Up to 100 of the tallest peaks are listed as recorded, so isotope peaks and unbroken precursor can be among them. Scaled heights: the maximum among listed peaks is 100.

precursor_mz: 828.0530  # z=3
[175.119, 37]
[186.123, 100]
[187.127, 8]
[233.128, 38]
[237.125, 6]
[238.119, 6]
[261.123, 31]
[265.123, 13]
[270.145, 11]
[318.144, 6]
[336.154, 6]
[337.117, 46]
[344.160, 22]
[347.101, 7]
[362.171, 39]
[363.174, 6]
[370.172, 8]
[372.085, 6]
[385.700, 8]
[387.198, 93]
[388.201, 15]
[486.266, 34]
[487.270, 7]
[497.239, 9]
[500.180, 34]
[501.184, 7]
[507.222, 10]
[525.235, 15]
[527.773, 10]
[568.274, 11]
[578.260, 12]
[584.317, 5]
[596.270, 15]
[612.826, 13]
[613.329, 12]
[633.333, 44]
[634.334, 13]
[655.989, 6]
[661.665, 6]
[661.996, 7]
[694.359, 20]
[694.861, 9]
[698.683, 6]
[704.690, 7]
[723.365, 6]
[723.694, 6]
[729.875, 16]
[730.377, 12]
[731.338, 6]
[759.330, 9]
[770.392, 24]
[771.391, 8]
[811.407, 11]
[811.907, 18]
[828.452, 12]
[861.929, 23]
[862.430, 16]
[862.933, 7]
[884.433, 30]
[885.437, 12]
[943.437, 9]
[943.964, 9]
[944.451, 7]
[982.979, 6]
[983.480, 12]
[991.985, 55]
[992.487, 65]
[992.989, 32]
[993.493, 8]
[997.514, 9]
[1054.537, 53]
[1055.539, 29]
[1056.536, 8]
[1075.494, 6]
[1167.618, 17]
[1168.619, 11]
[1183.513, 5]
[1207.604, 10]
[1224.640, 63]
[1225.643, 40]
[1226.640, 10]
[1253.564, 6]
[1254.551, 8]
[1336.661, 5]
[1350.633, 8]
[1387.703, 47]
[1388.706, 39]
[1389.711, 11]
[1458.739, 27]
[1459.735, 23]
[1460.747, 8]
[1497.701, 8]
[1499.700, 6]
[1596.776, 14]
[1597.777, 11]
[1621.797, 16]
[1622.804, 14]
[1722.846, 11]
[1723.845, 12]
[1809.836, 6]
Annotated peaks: 175.119 [y1] | 387.198 [y3] | 486.266 [y4] | 633.333 [y5] | 770.392 [y6] | 385.700 [y6^2] | 884.433 [y7] | 997.514 [y8] | 1054.537 [y9] | 527.773 [y9^2] | 1167.618 [y10] | 584.317 [y10^2] | 1224.640 [y11] | 612.826 [y11^2] | 1387.703 [y12] | 694.359 [y12^2] | 1458.739 [y13] | 729.875 [y13^2] | 1621.797 [y14] | 811.407 [y14^2] | 1722.846 [y15] | 861.929 [y15^2] | 991.985 [y17^2] | 723.365 [y19^3] | 372.085 [b3] | 500.180 [b4] | 370.172 [y3-NH3] | 1207.604 [y11-NH3] | 982.979 [y17-H2O^2] | 983.480 [y17-NH3^2] | 186.123 [int GK] | 233.128 [int PY-CO] | 261.123 [int PY] | 318.144 [int TYA-H2O] | 336.154 [int TYA] | 337.117 [int C[+47.9847]GK] | 344.160 [int PYT-H2O] | 362.171 [int PYT] | 525.235 [int PYTY] | 596.270 [int PYTYA] | 759.330 [int PYTYAY] | 187.127 [int GK iso1] | 363.174 [int PYT iso1] | 388.201 [y3 iso1] | 487.270 [y4 iso1] | 501.184 [b4 iso1] | 613.329 [y11^2 iso1] | 634.334 [y5 iso1] | 694.861 [y12^2 iso1] | 723.694 [y19^3 iso1] | 730.377 [y13^2 iso1] | 771.391 [y6 iso1] | 811.907 [y14^2 iso1] | 862.430 [y15^2 iso1] | 862.933 [y15^2 iso2] | 885.437 [y7 iso1] | 992.487 [y17^2 iso1] | 992.989 [y17^2 iso2] | 993.493 [y17^2 iso3] | 1055.539 [y9 iso1] | 1056.536 [y9 iso2] | 1168.619 [y10 iso1] | 1225.643 [y11 iso1] | 1226.640 [y11 iso2] | 1388.706 [y12 iso1] | 1389.711 [y12 iso2] | 1459.735 [y13 iso1] | 1460.747 [y13 iso2] | 1622.804 [y14 iso1] | 1723.845 [y15 iso1]
First choice: YC[+47.9847]GKPYTYAYGLGLNHFVPDR - moderate, 75%; or none of these - very low, 25%
Precursor neutral mass: 2481.137 Da

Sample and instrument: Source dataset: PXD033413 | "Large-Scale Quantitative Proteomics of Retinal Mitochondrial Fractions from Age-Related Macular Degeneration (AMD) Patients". Derived from Homo sapiens. Conditions of this sample: material: retinal pigment epithelium, organelle-enriched fraction; clinical group: no AMD (Minnesota Grading System stage 1). Protease for the digest: trypsin. Mass spectrometer used: Orbitrap Fusion Lumos.